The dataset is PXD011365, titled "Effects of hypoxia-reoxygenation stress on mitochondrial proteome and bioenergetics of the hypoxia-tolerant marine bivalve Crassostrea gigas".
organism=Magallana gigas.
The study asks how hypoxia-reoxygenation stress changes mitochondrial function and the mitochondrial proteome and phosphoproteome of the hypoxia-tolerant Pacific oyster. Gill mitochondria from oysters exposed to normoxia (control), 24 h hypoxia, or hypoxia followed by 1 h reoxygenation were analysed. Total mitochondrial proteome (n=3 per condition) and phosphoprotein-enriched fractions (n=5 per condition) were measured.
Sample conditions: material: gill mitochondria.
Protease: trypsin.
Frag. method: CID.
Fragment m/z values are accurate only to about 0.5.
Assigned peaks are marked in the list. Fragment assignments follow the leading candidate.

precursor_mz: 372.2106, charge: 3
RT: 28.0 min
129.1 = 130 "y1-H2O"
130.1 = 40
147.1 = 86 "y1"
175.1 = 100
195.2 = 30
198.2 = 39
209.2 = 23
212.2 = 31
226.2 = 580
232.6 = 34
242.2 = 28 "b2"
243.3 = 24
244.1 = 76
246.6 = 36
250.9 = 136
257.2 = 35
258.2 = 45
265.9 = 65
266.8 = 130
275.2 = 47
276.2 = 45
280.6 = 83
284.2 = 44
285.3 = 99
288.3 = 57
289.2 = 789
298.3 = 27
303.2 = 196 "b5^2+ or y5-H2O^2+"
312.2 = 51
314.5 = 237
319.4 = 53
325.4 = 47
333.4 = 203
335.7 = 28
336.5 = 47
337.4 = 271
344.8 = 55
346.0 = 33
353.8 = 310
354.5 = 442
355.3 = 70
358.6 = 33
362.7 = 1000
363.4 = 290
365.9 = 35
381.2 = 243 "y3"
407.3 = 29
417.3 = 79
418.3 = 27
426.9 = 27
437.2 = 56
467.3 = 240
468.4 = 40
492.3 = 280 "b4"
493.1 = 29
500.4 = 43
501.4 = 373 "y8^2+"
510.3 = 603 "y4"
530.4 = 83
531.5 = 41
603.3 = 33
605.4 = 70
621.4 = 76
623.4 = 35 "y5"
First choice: IKSYIEYAK (prob. 99%)
Formula: C53H83N11O15; Error: +2.7 ppm; Share of listed intensity explained: 23%; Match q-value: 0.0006; Observed mass: 1113.610 Da